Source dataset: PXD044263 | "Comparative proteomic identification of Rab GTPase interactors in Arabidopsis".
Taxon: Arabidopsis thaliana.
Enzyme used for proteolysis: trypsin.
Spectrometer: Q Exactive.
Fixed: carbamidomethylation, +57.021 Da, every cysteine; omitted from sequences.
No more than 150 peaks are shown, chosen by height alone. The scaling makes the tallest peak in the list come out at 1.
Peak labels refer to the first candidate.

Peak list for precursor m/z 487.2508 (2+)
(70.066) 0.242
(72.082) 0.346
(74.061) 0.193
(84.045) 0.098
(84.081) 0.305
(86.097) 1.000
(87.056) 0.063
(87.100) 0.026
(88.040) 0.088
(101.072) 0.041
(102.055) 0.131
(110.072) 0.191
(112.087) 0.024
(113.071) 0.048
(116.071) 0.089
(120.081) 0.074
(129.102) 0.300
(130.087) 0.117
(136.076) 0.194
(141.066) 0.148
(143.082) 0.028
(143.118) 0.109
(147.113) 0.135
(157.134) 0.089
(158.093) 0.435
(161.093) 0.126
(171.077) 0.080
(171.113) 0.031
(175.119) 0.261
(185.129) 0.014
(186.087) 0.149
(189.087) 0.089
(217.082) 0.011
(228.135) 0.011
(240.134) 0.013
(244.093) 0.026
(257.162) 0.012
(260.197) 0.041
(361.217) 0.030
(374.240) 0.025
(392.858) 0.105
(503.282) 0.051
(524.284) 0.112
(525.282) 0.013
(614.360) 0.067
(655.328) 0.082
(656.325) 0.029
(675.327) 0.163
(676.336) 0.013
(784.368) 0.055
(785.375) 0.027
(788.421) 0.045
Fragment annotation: 147.113 [y1 +K] | 260.197 [y2 +L] | 374.240 [y3 +N] | 503.282 [y4 +E] | 675.327 [y6 +GD] | 788.421 [y7 +L] | 186.087 [b2 +NA] | 129.102 [y1-H2O] | 130.087 [y1-NH3] | 87.056 [a1] | 158.093 [a2] | 84.045 [E-H2O immonium] | 84.081 [K-NH3 immonium] | 86.097 [L/I immonium] | 88.040 [D immonium] | 102.055 [E immonium] | 87.100 [L/I immonium iso1] | 676.336 [y6 iso1]
Top candidate: NALGDENLK, secure
Modified residues: none
Molecular formula: C40H68N12O16
Theoretical neutral mass: 972.4876 Da
Backbone bonds with an ion: 6 of 8
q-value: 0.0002
Observed mass: 972.487 Da
Order not fixed by the main ion series: N1-A2, G4-D5
Probably mixed in: TSEMYSVR, charge 2, m/z 486.73; its peaks: 175.119 [y1] | 189.087 [b2] | 361.217 [y3] | 524.284 [y4] | 655.328 [y5] | 784.368 [y6]